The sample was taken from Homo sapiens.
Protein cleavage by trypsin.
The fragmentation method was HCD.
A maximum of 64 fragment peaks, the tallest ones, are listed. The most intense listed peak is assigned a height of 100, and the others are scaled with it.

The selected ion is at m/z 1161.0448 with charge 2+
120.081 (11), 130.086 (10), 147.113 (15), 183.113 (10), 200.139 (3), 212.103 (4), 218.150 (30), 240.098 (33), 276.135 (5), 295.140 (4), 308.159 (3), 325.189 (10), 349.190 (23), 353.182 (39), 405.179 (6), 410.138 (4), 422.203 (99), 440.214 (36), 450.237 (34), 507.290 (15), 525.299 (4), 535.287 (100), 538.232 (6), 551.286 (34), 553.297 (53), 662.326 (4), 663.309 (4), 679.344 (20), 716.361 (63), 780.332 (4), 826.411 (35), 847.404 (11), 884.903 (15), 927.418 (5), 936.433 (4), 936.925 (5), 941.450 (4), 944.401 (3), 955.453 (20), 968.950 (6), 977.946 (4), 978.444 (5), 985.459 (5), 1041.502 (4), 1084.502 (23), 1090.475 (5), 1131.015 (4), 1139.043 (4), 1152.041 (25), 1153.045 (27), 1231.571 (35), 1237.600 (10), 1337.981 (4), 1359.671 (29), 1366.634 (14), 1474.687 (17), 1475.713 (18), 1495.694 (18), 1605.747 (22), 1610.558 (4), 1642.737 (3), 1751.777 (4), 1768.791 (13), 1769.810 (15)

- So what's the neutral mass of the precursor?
  Result 2320.075 Da; calc: (m/z − 1.00728) × 2.

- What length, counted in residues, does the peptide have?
  It contains 19 residues.

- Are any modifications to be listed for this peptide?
  The answer is yes: cyclisation to pyroglutamate on the N-terminus.

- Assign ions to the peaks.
  y1 +K	147.113
y2 +A	218.150
y3 +M	349.190
y4 +T	450.237
y5 +T	551.286
y6 +Q	679.344
y7 +F	826.411
y8 +E	955.453
y9 +E	1084.502
y10 +F	1231.571
y11 +K	1359.671
y12 +D	1474.687
y13 +M	1605.747
y14 +Y	1768.791
y14²⁺	884.903
y15²⁺ +L	941.450
y17²⁺ +LS	1041.502
b2 +(pyro)-QQ	240.098
b3 +L	353.182
b4 +S	440.214
b5 +L	553.297
b6 +Y	716.361
b7 +M	847.404
b10 +DKF	1237.600
b11 +E	1366.634
b12 +E	1495.694
b13 +F	1642.737
b15²⁺ +QT	936.433
y1-NH3	130.086
y2-H2O	200.139
y6-NH3	662.326
y14-NH3	1751.777
b4-H2O	422.203
b5-H2O	535.287
b15-H2O²⁺	927.418
b16-H2O²⁺	977.946
b16-NH3²⁺	978.444
a2	212.103
a3	325.189
a5	525.299
parent-H2O²⁺	1152.041
int. FQ	276.135
int. EFQ	405.179
int. YMD	410.138
int. YMDK	538.232
imm(F)	120.081

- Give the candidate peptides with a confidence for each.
  (pyro)-QQLSLYMDKFEEFQTTMAK
Assignment confidence: 0.99
Alternatives: none

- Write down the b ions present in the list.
  b2, b3, b4, b5, b6, b7, b10, b11, b12, b13 and b15.

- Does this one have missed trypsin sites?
  Cleavage was missed after K9, for a total of 1.

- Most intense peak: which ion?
  m/z 535.287, ion b5-H2O, the first 5 residues (QQLSL), charge 1+ after loss of water.

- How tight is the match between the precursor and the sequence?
  Calc. m/z 1161.0451, error -0.2 ppm.